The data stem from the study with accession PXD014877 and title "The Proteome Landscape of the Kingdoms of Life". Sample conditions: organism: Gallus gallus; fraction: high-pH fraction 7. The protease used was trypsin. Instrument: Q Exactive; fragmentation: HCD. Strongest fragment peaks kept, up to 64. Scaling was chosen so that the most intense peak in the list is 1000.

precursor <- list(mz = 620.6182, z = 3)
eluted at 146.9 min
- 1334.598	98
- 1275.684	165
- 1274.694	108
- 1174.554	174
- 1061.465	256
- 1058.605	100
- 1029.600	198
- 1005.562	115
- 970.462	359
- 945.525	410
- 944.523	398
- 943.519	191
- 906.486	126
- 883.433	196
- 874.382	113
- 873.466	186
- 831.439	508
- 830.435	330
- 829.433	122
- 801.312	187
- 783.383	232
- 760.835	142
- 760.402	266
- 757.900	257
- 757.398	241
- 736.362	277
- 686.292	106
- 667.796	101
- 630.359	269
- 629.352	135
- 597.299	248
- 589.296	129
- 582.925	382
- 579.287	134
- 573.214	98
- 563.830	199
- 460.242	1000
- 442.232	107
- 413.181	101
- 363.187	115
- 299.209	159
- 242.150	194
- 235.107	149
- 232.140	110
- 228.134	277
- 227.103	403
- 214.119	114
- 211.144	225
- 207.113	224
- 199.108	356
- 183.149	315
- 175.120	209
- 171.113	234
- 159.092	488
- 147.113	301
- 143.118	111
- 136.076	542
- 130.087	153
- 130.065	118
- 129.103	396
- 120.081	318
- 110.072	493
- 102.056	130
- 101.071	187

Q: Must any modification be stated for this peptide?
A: Yes. On the peptide: carbamidomethylation on C5.

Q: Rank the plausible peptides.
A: LPEWC[Carbamidomethyl]LDYWHPSEK, 99%

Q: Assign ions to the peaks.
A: 460.242 (y4), 136.076 (Imm-Y), 110.072 (Imm-H), 159.092 (Imm-W), 129.103 (y1-H2O), 582.925 (y13 3+), 183.149 (a2), 147.113 (y1), 1061.465 (y8), 597.299 (y5), 783.383 (y6), 211.144 (b2), 1174.554 (y9), 130.087 (y1-NH3), 760.835 (y11 2+), 579.287 (y5-H2O), 102.056 (Imm-E), 363.187 (y3), 442.232 (y4-H2O), 686.292 (b5), 667.796 (y10 2+), 413.181 (internal PEW), 1334.598 (y10), 573.214 (internal PEWC[Carbamidomethyl])